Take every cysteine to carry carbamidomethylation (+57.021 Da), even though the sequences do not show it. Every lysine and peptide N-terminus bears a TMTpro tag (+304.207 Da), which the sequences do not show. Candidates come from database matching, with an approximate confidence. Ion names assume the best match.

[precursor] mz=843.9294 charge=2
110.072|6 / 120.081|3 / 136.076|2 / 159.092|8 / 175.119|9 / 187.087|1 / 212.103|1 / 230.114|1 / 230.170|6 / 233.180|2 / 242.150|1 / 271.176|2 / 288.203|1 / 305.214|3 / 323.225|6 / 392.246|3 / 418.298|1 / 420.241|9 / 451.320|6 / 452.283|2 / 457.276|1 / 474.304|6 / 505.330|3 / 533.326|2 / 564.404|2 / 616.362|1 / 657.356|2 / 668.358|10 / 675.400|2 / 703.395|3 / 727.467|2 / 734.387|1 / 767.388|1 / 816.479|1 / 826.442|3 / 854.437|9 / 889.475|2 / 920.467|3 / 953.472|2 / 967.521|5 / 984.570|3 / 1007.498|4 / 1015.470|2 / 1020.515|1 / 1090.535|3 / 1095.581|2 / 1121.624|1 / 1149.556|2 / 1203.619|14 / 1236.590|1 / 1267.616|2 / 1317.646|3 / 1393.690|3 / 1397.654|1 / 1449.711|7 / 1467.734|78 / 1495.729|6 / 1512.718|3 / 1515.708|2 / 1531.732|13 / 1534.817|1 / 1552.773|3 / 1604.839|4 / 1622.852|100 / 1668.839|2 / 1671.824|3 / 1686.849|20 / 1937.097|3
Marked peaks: 159.092 immonium W, 175.119 y1, 271.176 y2-NH3, 288.203 y2, 305.214 intact tag, 392.246 a1, 420.241 b1, 457.276 y4-NH3, 474.304 y4, 505.330 a2, 533.326 b2, 616.362 b3-CH4SO, 703.395 b4-CH4SO, 734.387 y6, 767.388 b4, 889.475 b5-CH4SO, 920.467 y7, 953.472 b5, 1007.498 y8, 1020.515 b6-CH4SO, 1090.535 y9-CH4SO, 1149.556 b7-CH4SO, 1203.619 y10-CH4SO, 1236.590 b8-CH4SO, 1267.616 y10, 1686.849 p
Candidates:
  DLM[Oxidation]SWMESVIR [highly likely, 90%]
Mods: oxidation on M3
Formula: C67[13C]7H120N16[15N]2O22S2
Calculated monoisotopic mass: 1685.8442 Da
Error: +0.1 ppm
Explained intensity: 26%
Bond coverage: 8 of 10
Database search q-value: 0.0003
Protein match: Spectrin beta chain, erythrocytic-like (LOC103067093, A0A9F2WA83)
Protein positions: 1639-1649
Organism: Python bivittatus
Neutral mass: 1685.844 Da
Residues whose order the peaks leave open: M6-E7, S8-V9

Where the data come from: The sample under study is from Python bivittatus. The sample: material: heart ventricle tissue; mixed: pooled feeding timepoints (TMT multiplex). Cleaved with trypsin. MS used: Q Exactive HF-X. Multiply charged fragments may be listed at their singly charged m/z, since the data were charge-deconvoluted.